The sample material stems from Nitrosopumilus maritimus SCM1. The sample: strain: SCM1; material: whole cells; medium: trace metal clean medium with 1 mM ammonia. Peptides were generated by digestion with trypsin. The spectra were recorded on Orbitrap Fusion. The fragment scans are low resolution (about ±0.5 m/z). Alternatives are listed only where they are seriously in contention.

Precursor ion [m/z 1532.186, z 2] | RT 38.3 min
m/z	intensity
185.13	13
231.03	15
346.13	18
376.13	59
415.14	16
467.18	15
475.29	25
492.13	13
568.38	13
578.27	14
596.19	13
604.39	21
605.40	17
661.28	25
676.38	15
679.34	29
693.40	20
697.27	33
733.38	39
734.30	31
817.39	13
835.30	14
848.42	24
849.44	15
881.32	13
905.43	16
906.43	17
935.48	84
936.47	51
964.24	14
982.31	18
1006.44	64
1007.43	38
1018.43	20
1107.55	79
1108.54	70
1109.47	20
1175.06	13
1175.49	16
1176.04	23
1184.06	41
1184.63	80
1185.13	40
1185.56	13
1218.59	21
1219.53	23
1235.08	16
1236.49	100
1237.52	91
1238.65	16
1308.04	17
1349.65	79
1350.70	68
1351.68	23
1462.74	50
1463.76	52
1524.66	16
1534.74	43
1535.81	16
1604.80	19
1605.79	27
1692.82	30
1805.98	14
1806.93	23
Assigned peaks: 376.13 = y3, 475.29 = y4, 604.39 = y5, 733.38 = y6, 848.42 = y7, 935.48 = y8, 1006.44 = y9, 1107.55 = y10, 1236.49 = y11, 1349.65 = y12, 1462.74 = y13, 1604.80 = y15, 1805.98 = y17, 1184.06 = y22²⁺, 467.18 = b4, 596.19 = b5, 697.27 = b6, 881.32 = b8, 982.31 = b9, 1218.59 = y11-H2O, 1219.53 = y11-NH3, 1175.06 = y22-H2O²⁺, 578.27 = b5-H2O, 679.34 = b6-H2O, 849.44 = y7+i, 936.47 = y8+i, 1007.43 = y9+i, 1108.54 = y10+i, 1237.52 = y11+i, 1350.70 = y12+i, 1463.76 = y13+i
Possible sequences: {"TSYDETPSTEFNSAALLETASDEEVNSR": "near certain"}
Modified residues: none | Calculated mass: 3062.3476 Da | Explained intensity: 64% | Bonds covered: 18 of 27 | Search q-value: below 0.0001 | From protein: Uncharacterized protein (Nmar_0836, A9A5M1) | Location: 122-149 | Taxon: Nitrosopumilus maritimus | Measured neutral mass: 3062.357 Da